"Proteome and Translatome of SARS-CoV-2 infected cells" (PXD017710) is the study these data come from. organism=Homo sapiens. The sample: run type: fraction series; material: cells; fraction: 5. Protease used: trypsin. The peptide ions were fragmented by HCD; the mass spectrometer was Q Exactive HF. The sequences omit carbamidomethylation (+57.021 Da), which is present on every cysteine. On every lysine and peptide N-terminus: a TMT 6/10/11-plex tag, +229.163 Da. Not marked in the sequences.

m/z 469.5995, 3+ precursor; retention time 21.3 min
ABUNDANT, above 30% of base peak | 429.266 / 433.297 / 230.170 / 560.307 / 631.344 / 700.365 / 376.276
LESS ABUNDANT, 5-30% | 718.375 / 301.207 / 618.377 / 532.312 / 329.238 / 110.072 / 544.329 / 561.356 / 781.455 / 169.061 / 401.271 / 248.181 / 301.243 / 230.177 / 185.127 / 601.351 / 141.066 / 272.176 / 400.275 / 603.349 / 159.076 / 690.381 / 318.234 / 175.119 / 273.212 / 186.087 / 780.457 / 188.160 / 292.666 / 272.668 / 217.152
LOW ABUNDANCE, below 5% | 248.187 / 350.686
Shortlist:
#1 AQMASAGQGK 99%
Theoretical neutral mass: 1405.7753 Da | Explained intensity: 80% | Bonds covered: 9 of 9 | Measured neutral mass: 1405.777 Da
Interpreted peaks: internal-AS-H2O = 141.066; internal-AS = 159.076; internal-GQ = 186.087; y2²⁺ = 217.152; tag ion = 230.170; y3-NH3²⁺ = 272.668; a1 = 273.212; b1 = 301.207; y1 = 376.276; a2 = 401.271; b2 = 429.266; y2 = 433.297; a3 = 532.312; y3-NH3 = 544.329; b3 = 560.307; y3 = 561.356; y4-NH3 = 601.351; a4 = 603.349; y4 = 618.377; b4 = 631.344; a5 = 690.381; b5-H2O = 700.365; b5 = 718.375